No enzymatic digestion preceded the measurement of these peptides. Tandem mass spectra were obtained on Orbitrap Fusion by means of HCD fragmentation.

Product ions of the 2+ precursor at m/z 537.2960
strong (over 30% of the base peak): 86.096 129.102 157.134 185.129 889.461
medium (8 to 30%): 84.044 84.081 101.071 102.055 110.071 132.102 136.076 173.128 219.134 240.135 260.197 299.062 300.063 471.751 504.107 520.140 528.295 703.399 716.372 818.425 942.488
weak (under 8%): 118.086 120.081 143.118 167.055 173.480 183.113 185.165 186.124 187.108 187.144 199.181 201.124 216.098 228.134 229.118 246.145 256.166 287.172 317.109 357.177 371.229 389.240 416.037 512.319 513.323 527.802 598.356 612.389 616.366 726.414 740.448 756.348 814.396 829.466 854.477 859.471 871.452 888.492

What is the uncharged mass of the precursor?
Evaluating 2 × (m/z − 1.00728) gives 1072.577 Da.

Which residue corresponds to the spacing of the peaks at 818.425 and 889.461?
Taking the difference yields 71.036, in agreement with alanine (A), residue mass 71.037.

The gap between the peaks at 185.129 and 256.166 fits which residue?
The gap amounts to 71.037; the matching residue is alanine (A) at residue mass 71.037.

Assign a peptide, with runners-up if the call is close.
ALADSGGIEKL [very strong, 99%]

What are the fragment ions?
imm. E-H2O at 84.044, imm. K-NH3 at 84.081, imm. L/I at 86.096, imm. E at 102.055, y1+ at 132.102, a2+ at 157.134, b2+ at 185.129, internal GGI at 228.134, b3+ at 256.166, y2+ at 260.197, internal DSGG at 317.109, internal GGIE at 357.177, y3-H2O+ at 371.229, y3+ at 389.240, b10++ at 471.751, parent-H2O++ at 528.295, y6-H2O+ at 598.356, y6+ at 616.366, y7+ at 703.399, b9+ at 814.396, y8+ at 818.425, y9-H2O+ at 871.452, y9+ at 889.461, b10+ at 942.488